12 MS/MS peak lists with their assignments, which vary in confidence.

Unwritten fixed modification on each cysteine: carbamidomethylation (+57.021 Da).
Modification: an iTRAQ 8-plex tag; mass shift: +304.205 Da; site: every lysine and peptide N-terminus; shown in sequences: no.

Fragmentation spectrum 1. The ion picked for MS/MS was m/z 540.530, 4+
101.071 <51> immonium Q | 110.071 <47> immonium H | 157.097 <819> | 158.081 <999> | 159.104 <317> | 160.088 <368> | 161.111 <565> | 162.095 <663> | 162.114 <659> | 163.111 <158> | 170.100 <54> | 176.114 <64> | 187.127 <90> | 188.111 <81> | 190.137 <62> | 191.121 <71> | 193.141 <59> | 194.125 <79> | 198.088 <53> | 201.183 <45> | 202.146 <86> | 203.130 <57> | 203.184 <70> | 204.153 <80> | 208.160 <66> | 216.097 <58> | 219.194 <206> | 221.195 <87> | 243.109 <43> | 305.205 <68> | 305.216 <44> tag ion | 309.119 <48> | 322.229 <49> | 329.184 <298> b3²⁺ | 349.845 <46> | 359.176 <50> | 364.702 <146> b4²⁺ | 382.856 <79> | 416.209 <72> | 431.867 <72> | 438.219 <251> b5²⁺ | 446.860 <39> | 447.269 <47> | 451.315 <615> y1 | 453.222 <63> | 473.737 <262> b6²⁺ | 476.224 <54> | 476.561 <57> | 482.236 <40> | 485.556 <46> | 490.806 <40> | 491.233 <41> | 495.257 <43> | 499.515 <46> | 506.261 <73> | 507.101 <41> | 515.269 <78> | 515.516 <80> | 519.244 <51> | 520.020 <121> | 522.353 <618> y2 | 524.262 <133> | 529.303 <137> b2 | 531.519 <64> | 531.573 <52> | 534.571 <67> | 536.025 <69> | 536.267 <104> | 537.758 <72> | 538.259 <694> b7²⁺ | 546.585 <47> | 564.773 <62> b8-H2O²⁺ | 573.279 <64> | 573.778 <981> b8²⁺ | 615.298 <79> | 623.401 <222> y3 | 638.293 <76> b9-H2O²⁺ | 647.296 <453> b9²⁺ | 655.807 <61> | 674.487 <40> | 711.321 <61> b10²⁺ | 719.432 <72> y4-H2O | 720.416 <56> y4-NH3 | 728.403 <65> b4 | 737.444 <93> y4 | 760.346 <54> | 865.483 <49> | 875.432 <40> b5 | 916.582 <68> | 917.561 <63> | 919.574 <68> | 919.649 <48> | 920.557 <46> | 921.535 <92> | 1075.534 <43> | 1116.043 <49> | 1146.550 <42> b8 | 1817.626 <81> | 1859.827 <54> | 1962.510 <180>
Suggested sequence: SHQAM[+15.9949]AEAM[+15.9949]QNTAK via the M+1 peak (prob. 99%)

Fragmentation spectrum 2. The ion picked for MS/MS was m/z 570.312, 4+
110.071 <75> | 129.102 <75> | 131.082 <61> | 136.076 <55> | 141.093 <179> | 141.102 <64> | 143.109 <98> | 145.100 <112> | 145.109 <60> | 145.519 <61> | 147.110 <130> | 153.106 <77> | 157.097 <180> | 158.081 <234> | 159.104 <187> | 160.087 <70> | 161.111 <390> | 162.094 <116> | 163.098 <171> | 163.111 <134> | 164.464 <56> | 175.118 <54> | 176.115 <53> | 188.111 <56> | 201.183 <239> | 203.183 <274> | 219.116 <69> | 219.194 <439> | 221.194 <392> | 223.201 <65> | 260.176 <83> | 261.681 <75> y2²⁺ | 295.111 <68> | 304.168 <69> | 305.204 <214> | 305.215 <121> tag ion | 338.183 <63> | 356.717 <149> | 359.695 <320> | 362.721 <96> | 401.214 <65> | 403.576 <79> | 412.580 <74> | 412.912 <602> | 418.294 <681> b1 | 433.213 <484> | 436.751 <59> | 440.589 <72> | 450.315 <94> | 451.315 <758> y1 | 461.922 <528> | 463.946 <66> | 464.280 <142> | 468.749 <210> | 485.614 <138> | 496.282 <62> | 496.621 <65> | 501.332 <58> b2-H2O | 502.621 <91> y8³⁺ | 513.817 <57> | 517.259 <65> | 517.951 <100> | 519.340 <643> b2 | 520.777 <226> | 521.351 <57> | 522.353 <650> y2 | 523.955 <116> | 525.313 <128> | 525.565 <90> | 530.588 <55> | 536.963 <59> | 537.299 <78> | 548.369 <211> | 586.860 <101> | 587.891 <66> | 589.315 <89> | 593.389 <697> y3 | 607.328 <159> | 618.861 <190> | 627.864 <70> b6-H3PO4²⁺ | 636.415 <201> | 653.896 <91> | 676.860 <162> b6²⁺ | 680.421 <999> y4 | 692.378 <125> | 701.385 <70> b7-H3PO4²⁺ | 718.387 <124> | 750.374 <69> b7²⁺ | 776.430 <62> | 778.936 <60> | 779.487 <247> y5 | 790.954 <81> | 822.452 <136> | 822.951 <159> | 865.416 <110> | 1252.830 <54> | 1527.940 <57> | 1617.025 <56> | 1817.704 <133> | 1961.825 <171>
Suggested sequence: ITSS[+79.9663]M[+15.9949]KM[+15.9949]VSAAK (prob. 55%) or ITS[+79.9663]SM[+15.9949]KM[+15.9949]VSAAK (prob. 40%)
Positional isomers that this scan does not fully resolve.

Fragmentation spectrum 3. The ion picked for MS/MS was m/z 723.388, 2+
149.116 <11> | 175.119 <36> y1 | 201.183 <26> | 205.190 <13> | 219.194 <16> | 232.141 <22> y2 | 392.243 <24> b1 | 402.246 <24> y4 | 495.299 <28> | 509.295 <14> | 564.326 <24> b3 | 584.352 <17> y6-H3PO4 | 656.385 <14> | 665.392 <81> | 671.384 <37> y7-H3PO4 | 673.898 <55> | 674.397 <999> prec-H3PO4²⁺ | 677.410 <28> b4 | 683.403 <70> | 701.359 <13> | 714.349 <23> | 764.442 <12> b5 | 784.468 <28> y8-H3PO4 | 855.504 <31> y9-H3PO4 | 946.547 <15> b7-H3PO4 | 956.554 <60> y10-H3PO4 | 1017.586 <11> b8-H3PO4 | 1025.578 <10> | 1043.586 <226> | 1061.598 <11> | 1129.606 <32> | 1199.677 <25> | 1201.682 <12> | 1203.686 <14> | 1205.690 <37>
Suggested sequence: STALSLS[+79.9663]AVGR (prob. 98%)

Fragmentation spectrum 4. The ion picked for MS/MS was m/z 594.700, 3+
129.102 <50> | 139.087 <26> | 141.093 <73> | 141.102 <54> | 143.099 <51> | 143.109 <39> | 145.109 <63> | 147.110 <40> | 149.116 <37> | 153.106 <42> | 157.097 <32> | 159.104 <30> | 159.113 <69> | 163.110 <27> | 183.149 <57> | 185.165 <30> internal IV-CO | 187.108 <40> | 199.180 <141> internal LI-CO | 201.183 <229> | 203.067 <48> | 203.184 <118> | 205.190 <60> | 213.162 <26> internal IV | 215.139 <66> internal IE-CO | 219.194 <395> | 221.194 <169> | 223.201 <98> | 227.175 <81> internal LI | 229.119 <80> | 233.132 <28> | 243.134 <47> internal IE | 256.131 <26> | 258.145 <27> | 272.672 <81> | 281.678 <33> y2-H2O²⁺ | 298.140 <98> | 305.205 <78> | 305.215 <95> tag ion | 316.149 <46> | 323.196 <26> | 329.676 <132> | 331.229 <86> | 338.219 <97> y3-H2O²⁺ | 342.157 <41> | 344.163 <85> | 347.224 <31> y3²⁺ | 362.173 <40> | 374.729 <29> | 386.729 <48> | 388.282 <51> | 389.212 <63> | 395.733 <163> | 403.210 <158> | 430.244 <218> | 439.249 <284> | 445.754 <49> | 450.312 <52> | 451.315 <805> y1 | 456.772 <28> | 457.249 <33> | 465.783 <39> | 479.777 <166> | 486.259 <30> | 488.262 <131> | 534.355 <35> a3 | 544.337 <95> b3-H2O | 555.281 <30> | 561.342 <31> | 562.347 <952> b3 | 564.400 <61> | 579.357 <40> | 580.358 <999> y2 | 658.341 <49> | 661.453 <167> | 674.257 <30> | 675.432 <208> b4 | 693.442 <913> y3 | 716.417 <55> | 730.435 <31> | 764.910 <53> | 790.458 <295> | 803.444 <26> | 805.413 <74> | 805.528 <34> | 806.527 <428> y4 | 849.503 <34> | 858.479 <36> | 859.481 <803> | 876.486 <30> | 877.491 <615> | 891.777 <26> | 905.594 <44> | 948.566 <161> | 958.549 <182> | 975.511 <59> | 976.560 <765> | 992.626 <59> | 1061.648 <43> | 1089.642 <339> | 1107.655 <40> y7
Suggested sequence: VASIVMALIEK (prob. 99%)

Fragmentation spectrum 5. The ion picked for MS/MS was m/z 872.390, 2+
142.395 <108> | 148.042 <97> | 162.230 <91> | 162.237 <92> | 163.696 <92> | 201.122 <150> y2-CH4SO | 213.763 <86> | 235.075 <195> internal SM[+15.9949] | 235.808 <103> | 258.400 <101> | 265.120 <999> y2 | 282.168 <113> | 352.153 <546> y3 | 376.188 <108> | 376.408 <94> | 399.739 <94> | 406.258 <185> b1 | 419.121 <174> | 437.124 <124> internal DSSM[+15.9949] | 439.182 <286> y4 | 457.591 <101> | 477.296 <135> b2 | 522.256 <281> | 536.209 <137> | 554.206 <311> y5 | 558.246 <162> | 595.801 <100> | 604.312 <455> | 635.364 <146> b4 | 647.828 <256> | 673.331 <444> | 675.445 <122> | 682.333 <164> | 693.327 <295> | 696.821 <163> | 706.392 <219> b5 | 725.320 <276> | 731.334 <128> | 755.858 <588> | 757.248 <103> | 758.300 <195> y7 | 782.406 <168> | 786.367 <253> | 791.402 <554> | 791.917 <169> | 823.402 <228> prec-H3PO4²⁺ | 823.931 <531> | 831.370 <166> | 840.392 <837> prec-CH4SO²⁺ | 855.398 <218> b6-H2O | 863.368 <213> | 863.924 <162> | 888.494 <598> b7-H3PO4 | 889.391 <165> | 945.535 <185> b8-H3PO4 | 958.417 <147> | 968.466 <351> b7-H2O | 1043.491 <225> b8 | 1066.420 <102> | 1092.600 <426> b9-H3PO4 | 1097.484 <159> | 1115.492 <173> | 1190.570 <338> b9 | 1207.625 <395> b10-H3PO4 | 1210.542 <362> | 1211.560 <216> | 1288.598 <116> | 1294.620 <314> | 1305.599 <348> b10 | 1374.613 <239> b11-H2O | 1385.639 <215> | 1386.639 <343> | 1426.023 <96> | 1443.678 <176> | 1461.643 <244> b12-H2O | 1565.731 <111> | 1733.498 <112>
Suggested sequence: TASAAS[+79.9663]LGFDSSM[+15.9949]V (prob. 90%) or TAS[+79.9663]AASLGFDSSM[+15.9949]V (prob. 10%)
Positional isomers that this scan does not fully resolve.

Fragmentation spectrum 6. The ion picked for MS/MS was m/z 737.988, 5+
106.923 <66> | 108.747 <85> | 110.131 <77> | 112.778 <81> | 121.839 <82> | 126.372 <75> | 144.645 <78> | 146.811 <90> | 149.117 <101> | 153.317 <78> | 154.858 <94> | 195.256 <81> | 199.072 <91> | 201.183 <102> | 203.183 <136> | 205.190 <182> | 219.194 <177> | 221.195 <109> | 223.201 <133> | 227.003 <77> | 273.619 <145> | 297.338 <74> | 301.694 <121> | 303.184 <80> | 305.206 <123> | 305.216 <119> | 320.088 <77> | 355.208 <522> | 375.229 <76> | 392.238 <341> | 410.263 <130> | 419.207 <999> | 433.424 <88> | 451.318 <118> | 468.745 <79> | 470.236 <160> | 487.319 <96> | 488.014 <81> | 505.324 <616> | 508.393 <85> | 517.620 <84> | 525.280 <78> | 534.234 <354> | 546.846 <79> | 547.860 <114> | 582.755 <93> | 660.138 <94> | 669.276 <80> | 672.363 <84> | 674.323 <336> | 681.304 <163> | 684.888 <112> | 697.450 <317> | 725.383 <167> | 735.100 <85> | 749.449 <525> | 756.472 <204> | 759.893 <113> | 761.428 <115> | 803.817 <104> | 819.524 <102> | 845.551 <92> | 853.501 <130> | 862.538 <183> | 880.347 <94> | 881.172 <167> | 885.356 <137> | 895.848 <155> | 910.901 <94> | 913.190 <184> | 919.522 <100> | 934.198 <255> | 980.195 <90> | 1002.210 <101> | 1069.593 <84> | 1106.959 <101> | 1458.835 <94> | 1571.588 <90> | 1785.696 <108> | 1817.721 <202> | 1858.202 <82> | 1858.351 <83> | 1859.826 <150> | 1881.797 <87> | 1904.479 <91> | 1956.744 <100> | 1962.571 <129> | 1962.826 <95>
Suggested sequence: unassigned

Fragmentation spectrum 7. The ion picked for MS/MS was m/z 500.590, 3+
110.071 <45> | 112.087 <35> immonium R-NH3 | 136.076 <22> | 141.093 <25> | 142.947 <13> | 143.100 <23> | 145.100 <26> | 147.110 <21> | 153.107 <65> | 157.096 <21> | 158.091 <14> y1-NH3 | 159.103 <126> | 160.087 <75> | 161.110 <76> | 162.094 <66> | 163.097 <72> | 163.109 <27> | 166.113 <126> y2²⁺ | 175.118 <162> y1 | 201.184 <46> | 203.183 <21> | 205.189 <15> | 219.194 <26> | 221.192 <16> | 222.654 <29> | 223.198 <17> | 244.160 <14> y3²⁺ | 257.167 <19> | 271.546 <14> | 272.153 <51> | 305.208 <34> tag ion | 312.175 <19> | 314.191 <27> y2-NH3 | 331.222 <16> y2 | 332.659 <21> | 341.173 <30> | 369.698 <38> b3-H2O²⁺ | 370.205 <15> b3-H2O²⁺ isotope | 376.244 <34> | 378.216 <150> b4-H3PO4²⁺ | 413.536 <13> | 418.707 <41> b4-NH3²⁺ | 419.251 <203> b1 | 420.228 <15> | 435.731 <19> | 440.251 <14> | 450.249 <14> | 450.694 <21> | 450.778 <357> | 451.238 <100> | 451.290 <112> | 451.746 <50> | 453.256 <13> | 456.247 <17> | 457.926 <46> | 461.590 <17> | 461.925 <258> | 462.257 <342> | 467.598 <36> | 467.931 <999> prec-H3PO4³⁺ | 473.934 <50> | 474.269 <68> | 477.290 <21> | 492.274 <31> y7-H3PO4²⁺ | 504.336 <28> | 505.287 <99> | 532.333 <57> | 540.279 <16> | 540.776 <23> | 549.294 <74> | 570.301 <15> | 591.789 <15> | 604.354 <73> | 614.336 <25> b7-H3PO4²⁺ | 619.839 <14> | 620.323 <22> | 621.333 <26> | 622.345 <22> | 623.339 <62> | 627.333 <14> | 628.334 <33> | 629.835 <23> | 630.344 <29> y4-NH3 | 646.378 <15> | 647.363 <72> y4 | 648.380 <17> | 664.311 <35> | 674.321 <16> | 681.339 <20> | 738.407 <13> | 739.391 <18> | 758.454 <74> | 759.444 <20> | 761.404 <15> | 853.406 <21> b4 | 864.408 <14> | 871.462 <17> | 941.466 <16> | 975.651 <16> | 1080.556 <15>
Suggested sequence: NT[+79.9663]RPCRRR (prob. 98%)

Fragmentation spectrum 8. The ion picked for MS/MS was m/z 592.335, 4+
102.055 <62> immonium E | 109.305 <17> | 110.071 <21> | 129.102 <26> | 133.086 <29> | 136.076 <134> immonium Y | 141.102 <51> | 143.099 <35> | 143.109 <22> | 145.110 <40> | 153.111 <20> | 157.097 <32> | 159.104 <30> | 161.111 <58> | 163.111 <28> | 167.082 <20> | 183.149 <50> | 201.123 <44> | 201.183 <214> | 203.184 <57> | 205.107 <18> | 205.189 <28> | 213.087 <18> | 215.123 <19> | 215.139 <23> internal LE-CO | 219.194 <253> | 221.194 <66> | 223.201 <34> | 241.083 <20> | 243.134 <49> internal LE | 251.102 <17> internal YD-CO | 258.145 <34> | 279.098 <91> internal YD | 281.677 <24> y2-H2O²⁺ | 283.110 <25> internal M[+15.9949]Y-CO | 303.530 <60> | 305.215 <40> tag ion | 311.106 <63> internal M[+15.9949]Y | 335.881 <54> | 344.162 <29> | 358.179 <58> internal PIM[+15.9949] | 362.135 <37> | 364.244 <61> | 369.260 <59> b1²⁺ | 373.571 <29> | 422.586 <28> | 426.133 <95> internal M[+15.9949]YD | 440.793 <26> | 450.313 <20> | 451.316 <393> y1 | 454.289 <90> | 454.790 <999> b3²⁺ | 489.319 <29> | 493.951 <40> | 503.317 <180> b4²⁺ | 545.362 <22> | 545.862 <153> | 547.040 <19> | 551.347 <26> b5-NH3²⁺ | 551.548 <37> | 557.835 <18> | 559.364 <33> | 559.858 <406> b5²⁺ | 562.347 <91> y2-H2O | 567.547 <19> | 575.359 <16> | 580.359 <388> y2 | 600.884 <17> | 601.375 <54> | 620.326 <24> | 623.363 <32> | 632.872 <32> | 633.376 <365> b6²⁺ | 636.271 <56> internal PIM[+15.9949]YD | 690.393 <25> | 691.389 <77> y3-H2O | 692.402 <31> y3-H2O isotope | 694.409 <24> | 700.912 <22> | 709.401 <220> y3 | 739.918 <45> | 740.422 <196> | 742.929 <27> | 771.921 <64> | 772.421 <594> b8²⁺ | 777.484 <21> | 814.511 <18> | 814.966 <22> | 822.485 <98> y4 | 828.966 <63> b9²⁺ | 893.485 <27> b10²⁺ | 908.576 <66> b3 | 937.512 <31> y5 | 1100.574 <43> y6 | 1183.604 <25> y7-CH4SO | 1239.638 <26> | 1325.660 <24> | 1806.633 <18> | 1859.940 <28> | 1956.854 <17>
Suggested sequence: KGNPIM[+15.9949]YDLEEK via the M+1 peak (prob. 99%)

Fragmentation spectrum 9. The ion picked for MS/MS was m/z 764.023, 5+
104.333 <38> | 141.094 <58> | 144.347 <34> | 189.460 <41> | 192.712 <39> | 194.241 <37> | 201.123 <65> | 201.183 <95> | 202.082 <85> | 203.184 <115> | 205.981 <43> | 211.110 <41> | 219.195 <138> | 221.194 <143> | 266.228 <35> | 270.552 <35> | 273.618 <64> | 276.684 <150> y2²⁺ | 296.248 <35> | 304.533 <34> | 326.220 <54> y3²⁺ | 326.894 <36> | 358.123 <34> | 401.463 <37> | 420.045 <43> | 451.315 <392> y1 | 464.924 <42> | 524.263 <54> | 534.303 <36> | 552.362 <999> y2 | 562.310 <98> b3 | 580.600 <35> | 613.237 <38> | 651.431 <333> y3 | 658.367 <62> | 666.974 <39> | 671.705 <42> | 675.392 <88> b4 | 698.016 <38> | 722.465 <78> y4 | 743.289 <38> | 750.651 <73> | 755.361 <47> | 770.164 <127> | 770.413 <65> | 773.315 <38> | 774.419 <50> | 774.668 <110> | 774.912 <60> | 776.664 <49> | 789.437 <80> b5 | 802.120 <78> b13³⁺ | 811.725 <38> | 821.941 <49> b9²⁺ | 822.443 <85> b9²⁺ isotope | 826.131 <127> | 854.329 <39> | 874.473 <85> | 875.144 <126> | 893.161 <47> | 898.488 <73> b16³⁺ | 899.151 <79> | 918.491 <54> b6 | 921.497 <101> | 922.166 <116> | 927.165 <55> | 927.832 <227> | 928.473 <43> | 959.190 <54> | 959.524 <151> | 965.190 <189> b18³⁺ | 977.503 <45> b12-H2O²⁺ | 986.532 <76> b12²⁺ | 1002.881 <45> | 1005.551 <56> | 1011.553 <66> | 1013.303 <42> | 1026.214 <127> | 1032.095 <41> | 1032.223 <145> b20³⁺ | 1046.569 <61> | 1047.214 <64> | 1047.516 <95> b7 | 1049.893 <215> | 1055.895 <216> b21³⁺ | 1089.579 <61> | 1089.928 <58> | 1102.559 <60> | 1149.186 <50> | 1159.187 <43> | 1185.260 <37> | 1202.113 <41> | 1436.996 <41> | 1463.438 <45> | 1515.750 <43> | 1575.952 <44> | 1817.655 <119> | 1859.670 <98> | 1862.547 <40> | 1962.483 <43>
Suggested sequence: AGELNEEYKLTDKAM[+15.9949]ASINSAVTK (prob. 99%)

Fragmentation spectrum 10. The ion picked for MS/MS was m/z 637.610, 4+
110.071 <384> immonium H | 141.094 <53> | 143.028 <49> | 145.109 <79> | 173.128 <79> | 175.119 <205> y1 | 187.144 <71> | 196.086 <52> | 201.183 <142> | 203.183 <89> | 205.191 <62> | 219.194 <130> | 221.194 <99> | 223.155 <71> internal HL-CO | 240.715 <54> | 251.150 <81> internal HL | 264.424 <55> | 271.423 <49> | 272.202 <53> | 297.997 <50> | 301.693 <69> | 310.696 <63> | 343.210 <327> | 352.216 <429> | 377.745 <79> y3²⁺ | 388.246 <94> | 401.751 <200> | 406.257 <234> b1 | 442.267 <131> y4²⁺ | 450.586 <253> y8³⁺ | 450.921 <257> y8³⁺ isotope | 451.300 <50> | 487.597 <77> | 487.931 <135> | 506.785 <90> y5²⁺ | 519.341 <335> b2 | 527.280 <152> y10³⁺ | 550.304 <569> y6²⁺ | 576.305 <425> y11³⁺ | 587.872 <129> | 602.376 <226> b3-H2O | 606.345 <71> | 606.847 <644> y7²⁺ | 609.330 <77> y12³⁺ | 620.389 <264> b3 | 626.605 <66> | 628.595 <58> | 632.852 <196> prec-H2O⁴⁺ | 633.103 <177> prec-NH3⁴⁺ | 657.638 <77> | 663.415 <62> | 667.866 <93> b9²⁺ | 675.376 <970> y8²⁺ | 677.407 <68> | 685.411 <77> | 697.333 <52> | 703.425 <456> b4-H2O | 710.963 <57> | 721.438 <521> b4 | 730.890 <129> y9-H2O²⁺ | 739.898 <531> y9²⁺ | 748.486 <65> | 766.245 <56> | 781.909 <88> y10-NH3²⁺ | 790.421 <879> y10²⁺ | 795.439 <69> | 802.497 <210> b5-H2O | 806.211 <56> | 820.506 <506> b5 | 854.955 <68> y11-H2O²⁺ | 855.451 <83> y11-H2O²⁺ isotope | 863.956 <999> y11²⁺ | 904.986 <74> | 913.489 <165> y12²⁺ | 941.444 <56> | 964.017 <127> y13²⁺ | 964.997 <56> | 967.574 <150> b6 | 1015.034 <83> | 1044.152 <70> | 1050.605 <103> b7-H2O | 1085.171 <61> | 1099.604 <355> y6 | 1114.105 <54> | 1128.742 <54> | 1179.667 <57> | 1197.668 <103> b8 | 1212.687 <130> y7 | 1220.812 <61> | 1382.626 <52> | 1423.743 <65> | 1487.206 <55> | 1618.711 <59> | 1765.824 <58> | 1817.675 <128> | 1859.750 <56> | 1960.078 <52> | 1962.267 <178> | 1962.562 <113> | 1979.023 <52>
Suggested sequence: TLTTVFTEHLSEEFKR via the M+1 peak (prob. 99%)

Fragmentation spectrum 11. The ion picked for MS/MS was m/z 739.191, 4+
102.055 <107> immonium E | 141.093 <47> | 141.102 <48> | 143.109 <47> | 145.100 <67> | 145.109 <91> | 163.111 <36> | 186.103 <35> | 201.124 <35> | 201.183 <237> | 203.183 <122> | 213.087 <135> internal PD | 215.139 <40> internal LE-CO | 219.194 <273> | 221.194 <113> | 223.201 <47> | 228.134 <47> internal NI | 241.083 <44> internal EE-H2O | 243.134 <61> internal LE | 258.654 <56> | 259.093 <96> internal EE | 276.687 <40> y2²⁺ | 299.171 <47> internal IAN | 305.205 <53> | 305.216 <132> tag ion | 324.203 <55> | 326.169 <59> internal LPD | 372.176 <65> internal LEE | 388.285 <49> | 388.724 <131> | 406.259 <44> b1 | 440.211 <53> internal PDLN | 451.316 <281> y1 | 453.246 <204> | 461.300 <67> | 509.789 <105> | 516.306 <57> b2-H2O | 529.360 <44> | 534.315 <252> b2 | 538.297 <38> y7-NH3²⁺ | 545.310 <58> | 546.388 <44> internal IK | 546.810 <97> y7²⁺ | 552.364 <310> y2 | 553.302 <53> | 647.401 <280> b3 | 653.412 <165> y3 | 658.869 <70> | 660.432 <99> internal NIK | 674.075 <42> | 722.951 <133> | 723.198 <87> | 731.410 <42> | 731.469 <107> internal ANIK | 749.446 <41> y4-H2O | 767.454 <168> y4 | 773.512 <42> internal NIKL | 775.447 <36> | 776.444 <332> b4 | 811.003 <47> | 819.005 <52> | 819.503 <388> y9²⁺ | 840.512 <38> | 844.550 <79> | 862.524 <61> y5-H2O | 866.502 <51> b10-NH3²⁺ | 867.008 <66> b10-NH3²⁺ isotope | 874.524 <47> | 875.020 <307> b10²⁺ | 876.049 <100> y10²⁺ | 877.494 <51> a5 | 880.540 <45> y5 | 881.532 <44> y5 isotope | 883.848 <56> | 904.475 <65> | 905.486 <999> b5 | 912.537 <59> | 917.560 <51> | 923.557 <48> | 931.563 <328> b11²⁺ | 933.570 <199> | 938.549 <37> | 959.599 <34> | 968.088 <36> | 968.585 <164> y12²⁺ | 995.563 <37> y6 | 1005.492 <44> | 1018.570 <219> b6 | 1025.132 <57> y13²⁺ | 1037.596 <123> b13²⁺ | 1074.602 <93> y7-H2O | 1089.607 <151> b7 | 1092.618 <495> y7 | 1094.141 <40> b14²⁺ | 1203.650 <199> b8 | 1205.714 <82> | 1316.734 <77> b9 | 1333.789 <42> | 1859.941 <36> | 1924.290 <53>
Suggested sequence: TQLEEIANIKLPDLNTTK (prob. 99%)

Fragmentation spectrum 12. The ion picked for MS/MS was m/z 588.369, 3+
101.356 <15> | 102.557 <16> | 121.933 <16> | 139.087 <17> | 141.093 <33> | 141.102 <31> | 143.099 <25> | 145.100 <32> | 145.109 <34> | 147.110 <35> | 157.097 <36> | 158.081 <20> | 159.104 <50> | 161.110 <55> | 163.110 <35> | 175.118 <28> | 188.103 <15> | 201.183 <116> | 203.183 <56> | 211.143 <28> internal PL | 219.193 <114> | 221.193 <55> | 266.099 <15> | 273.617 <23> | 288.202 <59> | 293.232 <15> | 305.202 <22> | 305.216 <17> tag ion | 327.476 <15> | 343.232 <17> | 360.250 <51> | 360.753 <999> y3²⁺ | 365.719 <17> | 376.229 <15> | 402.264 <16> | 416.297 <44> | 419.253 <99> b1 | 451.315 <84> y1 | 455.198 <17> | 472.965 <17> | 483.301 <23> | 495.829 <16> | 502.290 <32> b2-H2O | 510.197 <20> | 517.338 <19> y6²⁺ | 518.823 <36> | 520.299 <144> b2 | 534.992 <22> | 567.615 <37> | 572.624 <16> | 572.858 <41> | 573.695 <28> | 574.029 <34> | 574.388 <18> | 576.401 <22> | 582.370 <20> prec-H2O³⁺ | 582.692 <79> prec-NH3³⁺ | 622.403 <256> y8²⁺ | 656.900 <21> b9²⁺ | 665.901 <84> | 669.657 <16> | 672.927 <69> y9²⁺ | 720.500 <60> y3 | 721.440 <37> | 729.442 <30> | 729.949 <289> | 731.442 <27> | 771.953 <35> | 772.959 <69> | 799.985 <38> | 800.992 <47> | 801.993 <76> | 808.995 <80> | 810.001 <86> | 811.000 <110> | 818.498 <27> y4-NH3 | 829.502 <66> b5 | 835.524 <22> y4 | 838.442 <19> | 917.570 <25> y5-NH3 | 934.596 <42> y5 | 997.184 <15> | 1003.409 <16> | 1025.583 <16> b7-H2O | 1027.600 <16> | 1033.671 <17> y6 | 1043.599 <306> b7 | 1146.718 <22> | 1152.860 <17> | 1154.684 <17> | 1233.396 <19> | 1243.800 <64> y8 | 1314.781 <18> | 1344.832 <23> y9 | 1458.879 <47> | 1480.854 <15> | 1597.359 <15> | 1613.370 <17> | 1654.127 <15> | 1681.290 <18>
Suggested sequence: NTPLVVDLRK (prob. 99%)

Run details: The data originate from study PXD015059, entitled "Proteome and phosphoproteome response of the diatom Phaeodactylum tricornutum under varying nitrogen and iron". The sample derives from Phaeodactylum tricornutum. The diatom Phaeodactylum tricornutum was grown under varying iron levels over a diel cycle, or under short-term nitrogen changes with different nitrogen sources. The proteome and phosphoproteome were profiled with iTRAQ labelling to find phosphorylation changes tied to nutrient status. Mass spectrometer used: LTQ Orbitrap Velos.